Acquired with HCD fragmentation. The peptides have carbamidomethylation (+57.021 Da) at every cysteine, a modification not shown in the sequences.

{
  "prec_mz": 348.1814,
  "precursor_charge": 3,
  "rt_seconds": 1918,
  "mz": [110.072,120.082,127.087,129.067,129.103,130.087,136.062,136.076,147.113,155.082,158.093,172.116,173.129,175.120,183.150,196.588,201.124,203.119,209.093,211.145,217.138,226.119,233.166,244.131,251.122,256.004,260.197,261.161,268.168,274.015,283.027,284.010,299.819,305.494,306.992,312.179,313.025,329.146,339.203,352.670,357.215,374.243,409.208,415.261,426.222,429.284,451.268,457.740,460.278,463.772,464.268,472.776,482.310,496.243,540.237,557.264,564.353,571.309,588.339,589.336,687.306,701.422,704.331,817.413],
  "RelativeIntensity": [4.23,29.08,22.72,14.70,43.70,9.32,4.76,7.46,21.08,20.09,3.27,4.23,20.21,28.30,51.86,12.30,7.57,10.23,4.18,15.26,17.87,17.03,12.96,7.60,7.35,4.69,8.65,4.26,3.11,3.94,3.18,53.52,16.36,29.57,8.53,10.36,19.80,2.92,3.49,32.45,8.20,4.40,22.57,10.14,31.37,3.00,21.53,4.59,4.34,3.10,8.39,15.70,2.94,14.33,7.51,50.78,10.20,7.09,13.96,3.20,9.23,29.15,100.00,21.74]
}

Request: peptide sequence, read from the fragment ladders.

The precursor sits at m/z 348.1814 with charge 3+, so the neutral mass is 1041.522 Da.

y ions: C-terminus first, starting mass water plus a proton (19.018):
y1 175.120: +156.102 = R
y2 312.179: +137.059 = H
y3 426.222: +114.043 = N
y4 557.264: +131.042 = M
y5 704.331: +147.067 = F
y6 817.413: +113.082 = L/I
End of the y ladder to MH+: 225.12 = a mass that would fit P + Q

b-ion ladder, read starting at the N-terminus, from a single proton (1.007):
b(n) 129.067: +128.060 = a mass that would fit Q, or A + G
b(n) 226.119: +97.052 = P
b(n) 339.203: +113.084 = L/I

These singly charged ions give only part of the sequence: [128.060 Da]PLFMNHR. Mass does not tell L from I, so L stands for either.

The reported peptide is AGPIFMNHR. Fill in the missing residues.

The gap of 128.060 is AG, calculated 128.059.
The peptide's calculated mass is 1041.518 Da.

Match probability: 0.99
Annotation: 175.120 (y(1)), 312.179 (y(2)), 426.222 (y(3)), 557.264 (y(4)), 704.331 (y(5)), 352.670 (y(5) 2+), 817.413 (y(6)), 409.208 (y(6) 2+), 457.740 (y(7) 2+), 305.494 (y(7) 3+), 129.067 (b(2)), 226.119 (b(3)), 339.203 (b(4)), 158.093 (y(1)-NH3), 540.237 (y(4)-NH3), 687.306 (y(5)-NH3), 268.168 (int. GPI), 110.072 (imm(H)), 120.082 (imm(F))